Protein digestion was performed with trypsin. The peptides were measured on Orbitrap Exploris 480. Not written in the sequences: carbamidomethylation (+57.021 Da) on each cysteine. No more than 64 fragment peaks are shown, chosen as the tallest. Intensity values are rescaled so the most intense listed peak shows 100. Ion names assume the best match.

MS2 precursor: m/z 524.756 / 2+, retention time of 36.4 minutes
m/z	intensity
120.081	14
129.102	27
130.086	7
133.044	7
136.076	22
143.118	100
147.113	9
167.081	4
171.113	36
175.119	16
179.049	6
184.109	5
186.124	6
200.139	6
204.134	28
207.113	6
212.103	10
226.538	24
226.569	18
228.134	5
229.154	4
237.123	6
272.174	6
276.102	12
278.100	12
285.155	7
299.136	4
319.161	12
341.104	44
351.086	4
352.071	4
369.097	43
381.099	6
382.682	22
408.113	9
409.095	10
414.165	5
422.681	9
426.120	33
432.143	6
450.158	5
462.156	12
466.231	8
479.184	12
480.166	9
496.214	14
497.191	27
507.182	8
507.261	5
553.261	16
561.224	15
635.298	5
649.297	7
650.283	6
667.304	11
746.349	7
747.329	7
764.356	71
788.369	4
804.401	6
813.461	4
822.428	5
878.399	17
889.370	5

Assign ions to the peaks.
120.081: Imm-F, 129.102: y1-H2O, 130.086: y1-NH3, 143.118: a2, 147.113: y1, 171.113: b2, 184.109: internal NP-CO, 186.124: y2-H2O, 200.139: internal LN-CO, 204.134: y2, 212.103: internal NP, 228.134: internal LN, 285.155: b3, 299.136: internal PNS, 319.161: y3, 382.682: y7++, 466.231: y4, 553.261: y5, 649.297: y6-H2O, 650.283: y6-NH3, 667.304: y6, 746.349: y7-H2O, 747.329: y7-NH3, 764.356: y7, 878.399: y8

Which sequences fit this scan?
GLNPNSFDGK
Confidence in the match: 99%
Not ruled out: none found

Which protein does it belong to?
Large ribosomal subunit protein uL5 (rplE, A0ABX5QRQ0), residues 120 to 129.

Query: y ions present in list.
y1, y2, y3, y4, y5, y6, y7 and y8.

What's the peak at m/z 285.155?
The identity of the m/z 285.155 peak is b3: the first 3 residues (GLN), charge 1+.

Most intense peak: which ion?
It is a2 at m/z 143.118: the first 2 residues (GL), charge 1+, minus CO.